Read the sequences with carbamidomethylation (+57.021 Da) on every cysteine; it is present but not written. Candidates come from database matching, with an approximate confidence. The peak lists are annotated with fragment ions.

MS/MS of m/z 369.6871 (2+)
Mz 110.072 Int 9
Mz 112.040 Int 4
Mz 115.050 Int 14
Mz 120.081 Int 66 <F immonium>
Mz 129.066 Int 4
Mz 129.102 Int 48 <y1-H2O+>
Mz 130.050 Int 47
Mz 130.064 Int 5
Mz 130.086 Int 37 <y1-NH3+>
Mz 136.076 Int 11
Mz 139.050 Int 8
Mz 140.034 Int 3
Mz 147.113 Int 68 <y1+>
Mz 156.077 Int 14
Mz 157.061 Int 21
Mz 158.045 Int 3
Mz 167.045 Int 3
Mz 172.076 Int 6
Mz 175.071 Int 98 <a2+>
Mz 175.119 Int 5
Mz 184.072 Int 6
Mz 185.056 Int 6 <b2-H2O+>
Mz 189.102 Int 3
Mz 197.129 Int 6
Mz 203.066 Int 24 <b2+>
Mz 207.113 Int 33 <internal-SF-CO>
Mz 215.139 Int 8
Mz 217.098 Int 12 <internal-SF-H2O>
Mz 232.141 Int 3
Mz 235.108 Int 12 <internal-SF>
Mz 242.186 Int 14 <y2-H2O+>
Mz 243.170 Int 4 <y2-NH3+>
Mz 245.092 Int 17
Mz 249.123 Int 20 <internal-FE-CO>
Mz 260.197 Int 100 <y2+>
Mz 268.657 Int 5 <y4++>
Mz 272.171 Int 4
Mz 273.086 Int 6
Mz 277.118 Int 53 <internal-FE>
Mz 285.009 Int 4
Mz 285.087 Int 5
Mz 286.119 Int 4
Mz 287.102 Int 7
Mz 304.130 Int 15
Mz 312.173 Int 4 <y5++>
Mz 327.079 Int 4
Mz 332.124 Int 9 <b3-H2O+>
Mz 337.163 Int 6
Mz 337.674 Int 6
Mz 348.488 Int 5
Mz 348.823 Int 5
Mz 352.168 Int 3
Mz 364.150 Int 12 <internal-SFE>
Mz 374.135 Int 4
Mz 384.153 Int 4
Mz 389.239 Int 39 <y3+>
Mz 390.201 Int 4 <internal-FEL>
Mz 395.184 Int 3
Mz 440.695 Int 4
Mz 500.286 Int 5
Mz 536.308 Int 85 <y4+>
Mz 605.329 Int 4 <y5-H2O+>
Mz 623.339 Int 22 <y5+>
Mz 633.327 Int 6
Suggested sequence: DSFELK
How sure: confident, 98%
Alternative assignments: n/a
PTMs: none
Formula: C33H51N7O12
Intensity explained: 72%
From protein: Cullin-4A (CUL4A, Q13619)
Neutral mass: 737.360 Da
Order not shown by the fragments: none

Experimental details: The sample under study is from Homo sapiens. Proteins were digested with trypsin. Which fragmentation method? HCD.